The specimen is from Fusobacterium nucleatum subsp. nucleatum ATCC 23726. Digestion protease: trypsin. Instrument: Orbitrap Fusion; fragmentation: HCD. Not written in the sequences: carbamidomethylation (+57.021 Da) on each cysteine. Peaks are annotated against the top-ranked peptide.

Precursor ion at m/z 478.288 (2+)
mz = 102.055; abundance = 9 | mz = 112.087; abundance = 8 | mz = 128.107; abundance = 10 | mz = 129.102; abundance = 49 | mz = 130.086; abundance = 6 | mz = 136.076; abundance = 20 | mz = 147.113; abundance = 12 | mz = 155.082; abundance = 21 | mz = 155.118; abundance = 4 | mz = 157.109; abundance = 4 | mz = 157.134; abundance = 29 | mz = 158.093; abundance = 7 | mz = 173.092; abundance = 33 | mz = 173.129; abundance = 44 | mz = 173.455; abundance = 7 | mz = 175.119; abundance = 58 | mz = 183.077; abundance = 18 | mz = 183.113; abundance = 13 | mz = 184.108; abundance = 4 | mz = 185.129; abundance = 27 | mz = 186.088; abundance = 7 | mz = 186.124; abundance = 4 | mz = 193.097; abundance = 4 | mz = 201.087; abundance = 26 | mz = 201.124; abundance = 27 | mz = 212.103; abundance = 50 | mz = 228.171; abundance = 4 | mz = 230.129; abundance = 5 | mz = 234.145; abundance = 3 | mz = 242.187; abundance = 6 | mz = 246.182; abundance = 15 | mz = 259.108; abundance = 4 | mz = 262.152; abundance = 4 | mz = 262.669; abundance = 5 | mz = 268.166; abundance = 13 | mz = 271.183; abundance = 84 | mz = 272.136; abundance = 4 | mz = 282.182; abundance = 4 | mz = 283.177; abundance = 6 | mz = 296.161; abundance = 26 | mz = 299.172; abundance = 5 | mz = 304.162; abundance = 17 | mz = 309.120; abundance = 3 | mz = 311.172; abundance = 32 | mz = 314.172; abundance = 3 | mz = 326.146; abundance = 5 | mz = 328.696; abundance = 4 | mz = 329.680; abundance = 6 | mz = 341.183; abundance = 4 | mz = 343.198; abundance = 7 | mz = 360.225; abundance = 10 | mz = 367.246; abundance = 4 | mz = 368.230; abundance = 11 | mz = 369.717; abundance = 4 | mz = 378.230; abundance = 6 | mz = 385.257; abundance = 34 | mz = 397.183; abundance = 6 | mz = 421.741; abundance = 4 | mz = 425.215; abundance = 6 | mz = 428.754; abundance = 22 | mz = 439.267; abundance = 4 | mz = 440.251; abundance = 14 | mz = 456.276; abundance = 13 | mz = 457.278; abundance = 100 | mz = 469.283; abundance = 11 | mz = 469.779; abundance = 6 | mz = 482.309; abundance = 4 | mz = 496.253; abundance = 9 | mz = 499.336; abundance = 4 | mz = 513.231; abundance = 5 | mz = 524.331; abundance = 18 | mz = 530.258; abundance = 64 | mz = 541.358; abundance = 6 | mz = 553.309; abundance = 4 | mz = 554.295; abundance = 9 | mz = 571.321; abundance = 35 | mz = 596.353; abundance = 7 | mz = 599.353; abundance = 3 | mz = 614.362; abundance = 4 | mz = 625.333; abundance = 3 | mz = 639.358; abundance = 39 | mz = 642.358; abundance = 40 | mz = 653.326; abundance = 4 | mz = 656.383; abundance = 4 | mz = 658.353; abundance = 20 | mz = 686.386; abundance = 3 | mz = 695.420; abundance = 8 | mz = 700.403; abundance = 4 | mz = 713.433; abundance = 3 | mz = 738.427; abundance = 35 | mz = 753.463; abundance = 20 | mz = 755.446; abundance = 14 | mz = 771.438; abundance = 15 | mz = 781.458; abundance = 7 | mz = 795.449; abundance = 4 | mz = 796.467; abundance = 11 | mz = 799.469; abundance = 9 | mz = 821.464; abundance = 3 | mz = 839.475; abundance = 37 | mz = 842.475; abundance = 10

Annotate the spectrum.
112.087 immonium R-NH3; 157.109 y1-H2O; 158.093 y1-NH3; 173.129 a2; 175.119 y1; 183.113 b2-H2O; 201.124 b2; 262.669 y4-NH3^2; 271.183 y4^2; 282.182 b3-H2O; 328.696 y5^2; 367.246 y3-H2O; 368.230 y3-NH3; 369.717 y6-NH3^2; 378.230 y6^2; 385.257 y3; 428.754 y7^2; 469.283 precursor-H2O^2; 469.779 precursor-NH3^2; 524.331 y4-NH3; 541.358 y4; 553.309 b5-H2O; 554.295 b5-NH3; 571.321 b5; 639.358 y5-NH3; 656.383 y5; 738.427 y6-NH3; 753.463 a7; 781.458 b7; 839.475 y7-NH3

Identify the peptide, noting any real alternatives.
VTVDRPLR, 99%
Probable co-eluting peptide: IALKPEER/2 at m/z 478.28, with 185.129 b2; 304.162 y2; 530.258 y4; 658.353 y5; 771.438 y6; 842.475 y7